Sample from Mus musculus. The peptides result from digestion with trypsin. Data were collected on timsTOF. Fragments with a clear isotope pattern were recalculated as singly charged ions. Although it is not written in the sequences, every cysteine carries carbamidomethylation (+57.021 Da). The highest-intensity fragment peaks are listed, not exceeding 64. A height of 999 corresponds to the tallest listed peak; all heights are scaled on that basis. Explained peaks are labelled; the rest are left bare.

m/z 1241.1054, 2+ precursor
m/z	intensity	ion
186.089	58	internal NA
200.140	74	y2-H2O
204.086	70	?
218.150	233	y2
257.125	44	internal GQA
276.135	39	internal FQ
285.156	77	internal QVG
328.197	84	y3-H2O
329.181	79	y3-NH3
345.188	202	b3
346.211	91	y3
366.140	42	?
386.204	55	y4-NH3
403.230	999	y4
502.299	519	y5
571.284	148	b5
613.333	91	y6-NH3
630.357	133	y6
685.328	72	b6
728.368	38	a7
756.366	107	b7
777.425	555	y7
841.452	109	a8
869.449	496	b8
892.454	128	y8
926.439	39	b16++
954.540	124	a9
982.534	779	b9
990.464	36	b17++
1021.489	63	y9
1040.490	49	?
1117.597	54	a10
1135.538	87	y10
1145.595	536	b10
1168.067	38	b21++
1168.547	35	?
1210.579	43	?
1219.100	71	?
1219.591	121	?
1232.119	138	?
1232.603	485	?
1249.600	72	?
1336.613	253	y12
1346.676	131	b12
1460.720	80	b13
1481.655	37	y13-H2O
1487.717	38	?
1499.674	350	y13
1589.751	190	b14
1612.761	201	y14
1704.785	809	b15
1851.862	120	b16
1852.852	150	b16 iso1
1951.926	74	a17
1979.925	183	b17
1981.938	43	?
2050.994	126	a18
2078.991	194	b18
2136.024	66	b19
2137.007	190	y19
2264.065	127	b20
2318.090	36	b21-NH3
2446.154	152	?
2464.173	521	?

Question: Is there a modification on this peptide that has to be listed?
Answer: No, none.

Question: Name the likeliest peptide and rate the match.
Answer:
1. TSRPENAIIYSNNEDFQVGQAK - confident

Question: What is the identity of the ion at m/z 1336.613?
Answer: The annotation at m/z 1336.613 is y12, which stands for the last 12 residues (SNNEDFQVGQAK), charge 1+.

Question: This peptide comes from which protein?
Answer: Transketolase (Tkt, P40142), residues 472 to 493.

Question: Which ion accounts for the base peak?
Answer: m/z: 403.230 | Ion: y4 | Description: the last 4 residues (GQAK), charge 1+